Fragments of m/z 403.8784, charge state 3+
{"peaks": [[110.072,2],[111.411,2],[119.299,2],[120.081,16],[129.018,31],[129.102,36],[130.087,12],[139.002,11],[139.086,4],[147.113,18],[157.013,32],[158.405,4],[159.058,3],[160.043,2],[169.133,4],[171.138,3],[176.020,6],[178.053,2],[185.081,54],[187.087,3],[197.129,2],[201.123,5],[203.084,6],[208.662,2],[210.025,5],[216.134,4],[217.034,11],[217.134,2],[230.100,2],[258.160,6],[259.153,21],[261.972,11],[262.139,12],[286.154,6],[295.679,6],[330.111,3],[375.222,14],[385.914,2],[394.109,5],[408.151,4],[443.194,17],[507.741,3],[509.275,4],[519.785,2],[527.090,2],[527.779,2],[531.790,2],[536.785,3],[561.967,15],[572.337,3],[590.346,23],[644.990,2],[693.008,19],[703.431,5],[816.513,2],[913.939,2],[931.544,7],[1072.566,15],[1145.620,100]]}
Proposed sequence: M[+15.9949]MDLISKIDK
Reliability: 80%
Competing matches: MM[+15.9949]DLISKIDK (20%)
Localization is not certain.
Protein match: PTS system mannose-specific EIIAB component (manX, P69799); Position in protein: 314-323
Interpreted peaks, taking the likeliest candidate: 147.113 y1, 262.139 y2, 375.222 y3, 590.346 y5, 295.679 y5²⁺, 703.431 y6, 816.513 y7, 931.544 y8, 531.790 y9²⁺, 394.109 b3, 129.102 y1-H2O, 130.087 y1-NH3, 572.337 y5-H2O, 330.111 b3-CH4SO, 443.194 b4-CH4SO

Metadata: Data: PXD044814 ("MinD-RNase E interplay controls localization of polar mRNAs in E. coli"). The sample was obtained from Escherichia coli. Recorded for this sample: strain: chi1488 (minicell-producing); material: minicells (cell poles); extract: anti-GFP pull-down of MS2-GFP-bound RNA, on-bead tryptic digest. Proteolysis: trypsin. Mass spectrometer: Q Exactive Plus. Peaks come from MaxQuant's processed lists, in which most multiply charged fragments are given as 1+.